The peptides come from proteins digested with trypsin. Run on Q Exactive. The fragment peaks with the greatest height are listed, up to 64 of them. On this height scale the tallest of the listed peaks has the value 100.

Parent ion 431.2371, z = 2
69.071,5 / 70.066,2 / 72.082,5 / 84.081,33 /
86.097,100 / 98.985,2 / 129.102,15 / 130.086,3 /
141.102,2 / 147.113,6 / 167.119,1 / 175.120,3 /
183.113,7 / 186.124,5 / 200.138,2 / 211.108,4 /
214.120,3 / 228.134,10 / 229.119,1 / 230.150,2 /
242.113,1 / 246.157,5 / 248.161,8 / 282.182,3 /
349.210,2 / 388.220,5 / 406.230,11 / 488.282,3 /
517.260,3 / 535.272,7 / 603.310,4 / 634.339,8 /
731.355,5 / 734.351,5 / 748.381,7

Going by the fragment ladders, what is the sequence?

The neutral mass is 860.460 Da for the 2+ precursor at m/z 431.2371.

y ladder from the C-terminus, baseline water + proton = 19.018:
y1 147.113: +128.095 = K
y2 248.161: +101.048 = T
y3 349.210: +101.049 = T
y4 406.230: +57.020 = G
y5 535.272: +129.042 = E
y6 634.339: +99.067 = V
y7 748.381: +114.042 = N
From the last y ion up to MH+: 113.09 = L/I

This spectrum was matched to INVEGTTK, which has a computed mass of 860.460 Da. Telling L from I takes more than these masses.

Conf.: 0.99
Annotation:
86.097 → immonium L/I
84.081 → immonium K-NH3
129.102 → y1-H2O
406.230 → y4
228.134 → b2
634.339 → y6
248.161 → y2
535.272 → y5
748.381 → y7
147.113 → y1
72.082 → immonium V
186.124 → int NV-CO
388.220 → y4-H2O
731.355 → y7-NH3
211.108 → b2-NH3
517.260 → y5-H2O
130.086 → y1-NH3
214.120 → int NV
349.210 → y3
200.138 → a2
230.150 → y2-H2O
229.119 → int VE